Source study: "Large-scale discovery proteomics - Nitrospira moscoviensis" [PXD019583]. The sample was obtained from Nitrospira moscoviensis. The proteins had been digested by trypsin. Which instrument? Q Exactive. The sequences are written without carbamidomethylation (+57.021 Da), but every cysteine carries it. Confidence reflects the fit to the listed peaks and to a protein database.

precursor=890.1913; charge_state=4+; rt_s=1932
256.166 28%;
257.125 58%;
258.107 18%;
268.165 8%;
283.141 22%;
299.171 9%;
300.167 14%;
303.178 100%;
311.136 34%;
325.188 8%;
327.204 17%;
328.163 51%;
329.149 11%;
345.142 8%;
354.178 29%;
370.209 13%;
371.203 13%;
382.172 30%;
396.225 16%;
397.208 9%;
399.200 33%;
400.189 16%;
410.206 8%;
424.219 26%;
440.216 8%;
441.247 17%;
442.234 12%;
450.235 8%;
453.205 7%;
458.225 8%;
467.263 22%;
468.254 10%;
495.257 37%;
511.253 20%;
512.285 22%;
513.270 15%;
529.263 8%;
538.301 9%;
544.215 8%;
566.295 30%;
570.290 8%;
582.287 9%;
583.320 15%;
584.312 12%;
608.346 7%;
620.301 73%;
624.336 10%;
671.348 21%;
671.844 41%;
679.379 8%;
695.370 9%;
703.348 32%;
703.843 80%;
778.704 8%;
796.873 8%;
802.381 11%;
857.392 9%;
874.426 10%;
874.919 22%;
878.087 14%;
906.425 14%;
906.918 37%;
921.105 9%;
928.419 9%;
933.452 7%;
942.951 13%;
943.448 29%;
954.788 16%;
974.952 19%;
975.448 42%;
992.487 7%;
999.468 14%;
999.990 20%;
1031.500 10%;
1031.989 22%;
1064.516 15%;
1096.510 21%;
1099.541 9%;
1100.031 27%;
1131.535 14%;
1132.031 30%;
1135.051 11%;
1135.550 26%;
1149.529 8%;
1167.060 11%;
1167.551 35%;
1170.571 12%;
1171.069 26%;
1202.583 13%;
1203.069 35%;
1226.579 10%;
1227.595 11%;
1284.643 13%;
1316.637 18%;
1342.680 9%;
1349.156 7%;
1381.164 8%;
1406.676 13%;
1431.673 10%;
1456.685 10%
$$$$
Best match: AANAALALTEGGLAAAEIHGYADTRPVM(ox)AN(deam)TTDAGR
Estimated confidence: 0.95
Also possible: n/a
Modified residues: oxidation on M28 and deamidation on N30; Formula: C149H241N45O54S; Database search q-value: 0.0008; Source protein: Putative Outer membrane protein, OmpA/MotB family (NITMOv2_0198, A0A0K2G6R5); Protein's organism: Nitrospira moscoviensis
Fragment assignments: y3 303.18, y13^2 703.84, y6 620.30, b3 257.13, b4 328.16, y18^2 975.45, y13-CH4SO^2 671.84, b6-NH3 495.26, y17^2 906.92, y23^2 1203.07, y22^2 1167.55, b4-NH3 311.14, b5 399.20, b7-NH3 566.30, y21^2 1132.03, b5-NH3 382.17, y18-CH4SO^2 943.45, int. AAL 256.17, y21-CH4SO^2 1100.03, y23-CH4SO^2 1171.07, y22-CH4SO^2 1135.55, y19^2 1031.99, y17-CH4SO^2 874.92, b6 512.29, y20^2 1096.51, y19-CH4SO^2 999.99, y26^2 1316.64, int. AALA 327.20, y28^3 954.79, y20-CH4SO^2 1064.52, b7 583.32, y26^3 878.09, a4 300.17, int. NAAL 370.21, a5 371.20, y13 1406.68, y23^3 802.38, y28^2 1431.67, y13-CH4SO 1342.68, int. GGLA 299.17, y27^3 921.11, b8-NH3 679.38, y15^2 796.87, y22^3 778.70, int. TEGG 345.14, y11 1149.53, y27^2 1381.16, y27-CH4SO^2 1349.16, y29^3 992.49